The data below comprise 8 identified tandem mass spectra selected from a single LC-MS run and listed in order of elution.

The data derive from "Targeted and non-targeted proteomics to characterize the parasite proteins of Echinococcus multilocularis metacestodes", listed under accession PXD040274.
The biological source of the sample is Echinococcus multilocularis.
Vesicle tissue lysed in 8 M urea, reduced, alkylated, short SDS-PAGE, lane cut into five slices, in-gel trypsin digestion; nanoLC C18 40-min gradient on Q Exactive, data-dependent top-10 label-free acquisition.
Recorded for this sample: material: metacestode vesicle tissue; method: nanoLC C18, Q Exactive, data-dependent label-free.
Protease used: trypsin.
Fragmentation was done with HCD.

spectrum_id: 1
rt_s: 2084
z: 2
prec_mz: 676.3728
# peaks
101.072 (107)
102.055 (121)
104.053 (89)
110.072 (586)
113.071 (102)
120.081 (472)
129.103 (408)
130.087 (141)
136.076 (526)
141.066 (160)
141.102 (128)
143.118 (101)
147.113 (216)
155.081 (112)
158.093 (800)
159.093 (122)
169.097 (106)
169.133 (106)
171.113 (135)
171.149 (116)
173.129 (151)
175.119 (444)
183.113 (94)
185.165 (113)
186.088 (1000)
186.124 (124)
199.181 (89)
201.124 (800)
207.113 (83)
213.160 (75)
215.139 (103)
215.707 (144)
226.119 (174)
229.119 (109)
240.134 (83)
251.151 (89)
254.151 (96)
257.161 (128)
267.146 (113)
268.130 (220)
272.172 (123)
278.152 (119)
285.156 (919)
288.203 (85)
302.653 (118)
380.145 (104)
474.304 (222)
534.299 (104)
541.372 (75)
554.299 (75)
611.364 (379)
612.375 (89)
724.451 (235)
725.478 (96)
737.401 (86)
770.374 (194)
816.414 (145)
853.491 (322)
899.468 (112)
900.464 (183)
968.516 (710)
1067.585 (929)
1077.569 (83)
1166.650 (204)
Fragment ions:
  102.055 immonium E
  110.072 immonium H
  143.118 internal AV-CO
  158.093 a2+
  171.113 internal AV
  175.119 y1+
  185.165 internal VL-CO
  186.088 b2+
  213.160 internal VL
  251.151 internal IH
  257.161 a3+
  267.146 b3-H2O+
  268.130 b3-NH3+
  285.156 b3+
  288.203 y2+
  474.304 y4+
  534.299 y9++
  611.364 y5+
  724.451 y6+
  853.491 y7+
  968.516 y8+
  1067.585 y9+
  1166.650 y10+
Proposed peptide: NAVVDEIHSVLR
Confidence: high
Not ruled out: none
Formula: C58H98N18O19 | Theoretical neutral mass: 1350.7256 Da | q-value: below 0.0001

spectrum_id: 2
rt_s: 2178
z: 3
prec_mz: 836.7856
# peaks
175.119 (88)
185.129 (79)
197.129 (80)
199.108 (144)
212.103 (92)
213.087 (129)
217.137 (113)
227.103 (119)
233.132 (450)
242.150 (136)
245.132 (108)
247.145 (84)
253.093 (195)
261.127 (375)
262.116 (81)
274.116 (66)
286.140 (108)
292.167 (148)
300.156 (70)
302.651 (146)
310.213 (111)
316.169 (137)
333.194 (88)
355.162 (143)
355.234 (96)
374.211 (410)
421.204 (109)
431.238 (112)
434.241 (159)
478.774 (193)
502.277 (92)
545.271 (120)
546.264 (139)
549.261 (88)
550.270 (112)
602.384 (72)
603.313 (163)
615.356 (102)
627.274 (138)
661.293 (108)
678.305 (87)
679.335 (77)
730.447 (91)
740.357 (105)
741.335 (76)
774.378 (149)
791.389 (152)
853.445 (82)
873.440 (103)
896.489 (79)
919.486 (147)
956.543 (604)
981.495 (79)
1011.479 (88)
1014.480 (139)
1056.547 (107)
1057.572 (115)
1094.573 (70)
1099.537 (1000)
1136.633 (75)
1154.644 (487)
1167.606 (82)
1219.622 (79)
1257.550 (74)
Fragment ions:
  197.129 b2-CH4SO+
  233.132 a2+
  261.127 b2+
  310.213 b3-CH4SO+
  355.162 internal PEQ
  355.234 internal LLQ
  374.211 b3+
  478.774 y8++
  602.384 y5+
  615.356 b5+
  730.447 y6+
  956.543 y8+
  1136.633 y10-H2O+
  1154.644 y10+
Proposed peptide: M(ox)LLQILKGDNPDPTPEQLQTIK
Confidence: fairly high
Not ruled out: none
Formula: C110H186N28O36S | Theoretical neutral mass: 2507.3305 Da | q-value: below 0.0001
Likely also present: IADSWPEVLDDANAR (2+, m/z 836.40): y1+ 175.119, b2+ 185.129, b3+ 300.156, y4+ 431.238, y5+ 546.264, y6+ 661.293, y7+ 774.378, y8+ 873.440, y10+ 1099.537

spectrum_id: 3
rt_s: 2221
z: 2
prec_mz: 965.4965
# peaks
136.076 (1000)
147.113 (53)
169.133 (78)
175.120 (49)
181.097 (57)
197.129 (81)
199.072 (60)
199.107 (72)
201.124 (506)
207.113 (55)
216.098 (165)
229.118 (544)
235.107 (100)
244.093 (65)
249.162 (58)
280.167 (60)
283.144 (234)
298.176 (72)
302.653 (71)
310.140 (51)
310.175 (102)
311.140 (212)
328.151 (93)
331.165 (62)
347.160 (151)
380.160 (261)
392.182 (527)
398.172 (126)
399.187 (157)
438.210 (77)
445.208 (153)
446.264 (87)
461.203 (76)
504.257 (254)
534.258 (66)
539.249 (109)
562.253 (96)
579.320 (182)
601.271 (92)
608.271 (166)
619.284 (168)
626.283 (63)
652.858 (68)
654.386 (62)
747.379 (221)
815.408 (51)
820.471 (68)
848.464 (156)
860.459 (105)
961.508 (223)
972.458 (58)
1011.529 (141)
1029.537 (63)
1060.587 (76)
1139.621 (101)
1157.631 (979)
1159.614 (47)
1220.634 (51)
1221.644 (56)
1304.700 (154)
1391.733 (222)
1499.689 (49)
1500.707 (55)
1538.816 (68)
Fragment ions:
  136.076 immonium Y
  147.113 y1+
  169.133 internal PV-CO
  197.129 internal PV
  201.124 a2+
  207.113 internal FS-CO
  229.118 b2+
  235.107 internal FS
  280.167 internal PVT-H2O
  283.144 internal YF-CO
  298.176 internal PVT
  310.175 y2+
  311.140 internal YF
  380.160 internal YFS-H2O
  392.182 b3+
  398.172 internal YFS
  438.210 internal KDGH
  504.257 y4+
  539.249 b4+
  579.320 y10++
  601.271 y5-H2O+
  608.271 b5-H2O+
  619.284 y5+
  626.283 b5+
  652.858 y11++
  654.386 internal PVTIKD
  747.379 y6+
  860.459 y7+
  961.508 y8+
  1060.587 y9+
  1139.621 y10-H2O+
  1157.631 y10+
  1304.700 y11+
  1391.733 y12+
Proposed peptide: DIYFSFPVTIKDGHYK
Confidence: high
Not ruled out: none
Formula: C93H132N20O25 | Theoretical neutral mass: 1928.9672 Da | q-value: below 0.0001

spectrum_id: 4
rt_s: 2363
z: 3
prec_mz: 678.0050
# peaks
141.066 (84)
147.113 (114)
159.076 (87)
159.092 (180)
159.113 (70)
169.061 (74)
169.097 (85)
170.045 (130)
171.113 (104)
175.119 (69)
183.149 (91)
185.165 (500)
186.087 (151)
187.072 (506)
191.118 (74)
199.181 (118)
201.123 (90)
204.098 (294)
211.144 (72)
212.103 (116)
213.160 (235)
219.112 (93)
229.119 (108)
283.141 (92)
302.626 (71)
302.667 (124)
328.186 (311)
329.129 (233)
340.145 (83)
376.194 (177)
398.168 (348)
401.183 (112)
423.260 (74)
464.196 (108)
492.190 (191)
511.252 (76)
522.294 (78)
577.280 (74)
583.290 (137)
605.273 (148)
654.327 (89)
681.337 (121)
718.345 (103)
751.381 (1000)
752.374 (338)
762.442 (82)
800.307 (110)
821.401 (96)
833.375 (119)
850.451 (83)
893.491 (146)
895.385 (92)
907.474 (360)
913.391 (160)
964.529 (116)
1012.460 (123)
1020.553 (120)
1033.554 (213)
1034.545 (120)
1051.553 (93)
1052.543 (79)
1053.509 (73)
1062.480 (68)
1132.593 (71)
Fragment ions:
  147.113 y1+
  159.076 a2+
  169.061 b2-H2O+
  187.072 b2+
  283.141 internal PNA
  328.186 internal DIV
  329.129 internal PAC(cam)
  376.194 y6++
  398.168 internal DPNA
  423.260 y3+
  492.190 internal PAC(cam)Y
  511.252 internal PNADI
  583.290 y4+
  605.273 internal PAC(cam)YL
  654.327 y5+
  751.381 y6+
  800.307 b8+
  850.451 y7+
  895.385 b9-H2O+
  907.474 y8+
  913.391 b9+
  1012.460 b10+
  1020.553 y9+
Proposed peptide: ADTDPNADIVIGVPAC(cam)YLK
Confidence: high
Not ruled out: none
Formula: C89H142N22O30S | Theoretical neutral mass: 2030.9983 Da | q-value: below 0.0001

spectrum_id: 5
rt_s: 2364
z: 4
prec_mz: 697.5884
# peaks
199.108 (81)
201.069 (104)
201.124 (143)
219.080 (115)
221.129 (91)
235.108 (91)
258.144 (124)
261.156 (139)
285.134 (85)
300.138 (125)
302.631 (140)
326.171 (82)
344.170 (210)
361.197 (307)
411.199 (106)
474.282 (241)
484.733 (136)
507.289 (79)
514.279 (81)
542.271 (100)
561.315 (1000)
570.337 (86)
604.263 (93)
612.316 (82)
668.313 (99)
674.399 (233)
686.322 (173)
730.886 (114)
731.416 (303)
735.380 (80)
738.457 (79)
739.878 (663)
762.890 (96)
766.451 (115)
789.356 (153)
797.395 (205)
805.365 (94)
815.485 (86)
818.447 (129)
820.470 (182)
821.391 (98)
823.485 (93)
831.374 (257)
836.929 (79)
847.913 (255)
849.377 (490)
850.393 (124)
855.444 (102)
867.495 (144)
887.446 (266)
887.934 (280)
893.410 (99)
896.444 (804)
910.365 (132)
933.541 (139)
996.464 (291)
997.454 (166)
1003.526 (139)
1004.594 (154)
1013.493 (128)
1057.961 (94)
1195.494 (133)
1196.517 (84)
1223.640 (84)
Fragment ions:
  199.108 internal PT
  201.124 internal LS
  258.144 b3+
  285.134 internal FH
  344.170 y2-NH3+
  361.197 y2+
  474.282 y3+
  514.279 a5+
  542.271 b5+
  561.315 y4+
  668.313 b7-H2O+
  674.399 y5+
  686.322 b7+
  730.886 y13-H2O++
  731.416 y6+
  739.878 y13++
  797.395 y14++
  818.447 y7+
  821.391 a8+
  831.374 b8-H2O+
  847.913 y15++
  849.377 b8+
  887.446 y16-H2O++
  887.934 y16-NH3++
  896.444 y16++
  996.464 b9+
  1003.526 y9+
Proposed peptide: TGVFHGSYFPTDFRGDANSGLSIWR
Confidence: high
Not ruled out: none
Formula: C127H179N35O37 | Theoretical neutral mass: 2786.3201 Da | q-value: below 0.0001

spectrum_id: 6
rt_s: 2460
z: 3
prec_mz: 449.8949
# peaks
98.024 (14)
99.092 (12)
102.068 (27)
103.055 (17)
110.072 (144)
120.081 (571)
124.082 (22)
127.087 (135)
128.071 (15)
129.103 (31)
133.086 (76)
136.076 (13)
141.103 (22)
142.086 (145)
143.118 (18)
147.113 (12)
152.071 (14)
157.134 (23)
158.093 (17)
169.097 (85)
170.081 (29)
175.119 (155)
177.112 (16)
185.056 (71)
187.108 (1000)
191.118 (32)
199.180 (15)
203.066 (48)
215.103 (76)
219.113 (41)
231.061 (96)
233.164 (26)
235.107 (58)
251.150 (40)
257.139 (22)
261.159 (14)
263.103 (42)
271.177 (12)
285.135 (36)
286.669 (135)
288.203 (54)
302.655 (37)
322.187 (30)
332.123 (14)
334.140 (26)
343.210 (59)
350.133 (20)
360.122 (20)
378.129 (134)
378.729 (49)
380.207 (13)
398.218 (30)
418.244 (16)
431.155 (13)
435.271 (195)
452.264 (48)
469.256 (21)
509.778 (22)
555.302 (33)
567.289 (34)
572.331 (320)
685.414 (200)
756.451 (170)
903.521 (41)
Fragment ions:
  110.072 immonium H
  120.081 immonium F
  158.093 y1-NH3+
  175.119 y1+
  187.108 a2+
  191.118 internal FA-CO
  203.066 internal DD-CO
  215.103 b2+
  219.113 internal FA
  231.061 internal DD
  233.164 internal FL-CO
  235.107 internal DF-CO
  251.150 internal LH
  257.139 internal HF-CO
  261.159 internal FL
  263.103 internal DF
  271.177 y2-NH3+
  285.135 internal HF
  286.669 y4++
  288.203 y2+
  322.187 internal ALH
  334.140 internal DFA
  343.210 y5++
  378.129 internal DDF
  378.729 y6++
  398.218 internal LHF
  418.244 y3-NH3+
  435.271 y3+
  452.264 y7++
  469.256 internal FALH
  509.778 y8++
  555.302 y4-NH3+
  567.289 y9++
  572.331 y4+
  685.414 y5+
  756.451 y6+
  903.521 y7+
Proposed peptide: DVDDFALHFLR
Confidence: high
Not ruled out: none
Formula: C62H90N16O18 | Theoretical neutral mass: 1346.6619 Da | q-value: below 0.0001

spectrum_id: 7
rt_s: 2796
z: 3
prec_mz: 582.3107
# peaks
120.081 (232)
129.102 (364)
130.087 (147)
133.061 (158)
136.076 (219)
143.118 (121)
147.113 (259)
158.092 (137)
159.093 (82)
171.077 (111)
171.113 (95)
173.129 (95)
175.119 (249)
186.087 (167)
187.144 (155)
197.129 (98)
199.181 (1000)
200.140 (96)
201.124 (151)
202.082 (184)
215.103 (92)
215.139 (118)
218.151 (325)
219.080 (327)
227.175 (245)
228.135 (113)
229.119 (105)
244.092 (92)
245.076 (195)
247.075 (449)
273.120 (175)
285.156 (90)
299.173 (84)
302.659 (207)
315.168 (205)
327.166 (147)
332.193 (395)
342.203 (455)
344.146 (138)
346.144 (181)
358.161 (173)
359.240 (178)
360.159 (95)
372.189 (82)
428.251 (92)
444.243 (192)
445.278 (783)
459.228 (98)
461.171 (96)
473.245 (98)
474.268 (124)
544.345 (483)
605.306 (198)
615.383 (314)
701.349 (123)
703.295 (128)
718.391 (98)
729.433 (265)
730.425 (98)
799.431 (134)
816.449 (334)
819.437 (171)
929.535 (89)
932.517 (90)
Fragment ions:
  129.102 y1-H2O+
  130.087 y1-NH3+
  143.118 internal AV-CO
  147.113 y1+
  158.092 internal NA-CO
  171.113 internal AV
  186.087 internal NA
  199.181 a2+
  200.140 y2-H2O+
  201.124 y2-NH3+
  202.082 internal SN
  215.103 internal VD
  218.151 y2+
  219.080 internal DM-CO
  227.175 b2+
  228.135 internal LN
  229.119 internal ID
  245.076 internal DE
  247.075 internal DM
  273.120 internal SNA
  285.156 internal NAV
  299.173 internal LNA
  315.168 y3-NH3+
  332.193 y3+
  342.203 b3+
  344.146 internal VDE
  346.144 internal DMV
  358.161 internal DEL
  360.159 internal IDM
  372.189 internal SNAV
  428.251 y4-NH3+
  445.278 y4+
  459.228 internal IDMV
  461.171 internal DMVD
  473.245 b4+
  544.345 y5+
  615.383 y6+
  729.433 y7+
  799.431 y8-NH3+
  816.449 y8+
  929.535 y9+
Proposed peptide: LIDMVDELSNAVLNAK
Confidence: high
Not ruled out: none
Formula: C75H129N19O26S | Theoretical neutral mass: 1743.9077 Da | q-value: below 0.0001

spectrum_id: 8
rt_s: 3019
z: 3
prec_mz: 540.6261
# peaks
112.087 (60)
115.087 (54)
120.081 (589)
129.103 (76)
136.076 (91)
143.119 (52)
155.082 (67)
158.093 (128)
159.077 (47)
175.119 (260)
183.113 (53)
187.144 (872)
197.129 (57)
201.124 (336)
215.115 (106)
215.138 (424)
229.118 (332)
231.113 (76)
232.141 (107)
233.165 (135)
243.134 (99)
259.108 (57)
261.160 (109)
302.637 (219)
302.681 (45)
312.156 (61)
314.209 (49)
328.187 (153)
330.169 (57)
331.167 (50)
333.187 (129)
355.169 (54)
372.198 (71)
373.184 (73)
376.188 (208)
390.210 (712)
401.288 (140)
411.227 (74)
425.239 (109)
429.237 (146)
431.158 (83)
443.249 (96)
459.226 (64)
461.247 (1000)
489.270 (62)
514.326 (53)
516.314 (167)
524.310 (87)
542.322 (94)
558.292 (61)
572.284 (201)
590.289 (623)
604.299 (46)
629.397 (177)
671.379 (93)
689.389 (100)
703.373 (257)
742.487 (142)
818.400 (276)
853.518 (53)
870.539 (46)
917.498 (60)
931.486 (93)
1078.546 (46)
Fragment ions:
  112.087 immonium R-NH3
  120.081 immonium F
  158.093 y1-NH3+
  159.077 internal GT
  175.119 y1+
  187.144 a2+
  197.129 b2-H2O+
  201.124 internal DL-CO
  215.115 y2-NH3+
  215.138 b2+
  229.118 internal DL
  232.141 y2+
  233.165 internal LF-CO
  243.134 internal LE
  261.160 internal LF
  314.209 b3+
  328.187 internal LVD
  333.187 y3+
  372.198 y4-H2O+
  373.184 y4-NH3+
  376.188 internal DLF
  390.210 y4+
  411.227 b4-H2O+
  429.237 b4+
  461.247 y5+
  489.270 internal DLFL
  514.326 a5+
  524.310 b5-H2O+
  542.322 b5+
  572.284 y6-H2O+
  590.289 y6+
  671.379 b6-H2O+
  689.389 b6+
  703.373 y7+
  818.400 y8+
  917.498 b8+
  931.486 y9+
  1078.546 y10+
Proposed peptide: TLVDLFLDLEAGTGR
Confidence: high
Not ruled out: none
Formula: C72H118N18O24 | Theoretical neutral mass: 1618.8566 Da | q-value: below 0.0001
Likely also present: EFDGLSVQLLDLIR (3+, m/z 539.97): y3+ 401.288, y4+ 516.314, y5+ 629.397, y6+ 742.487, y7+ 870.539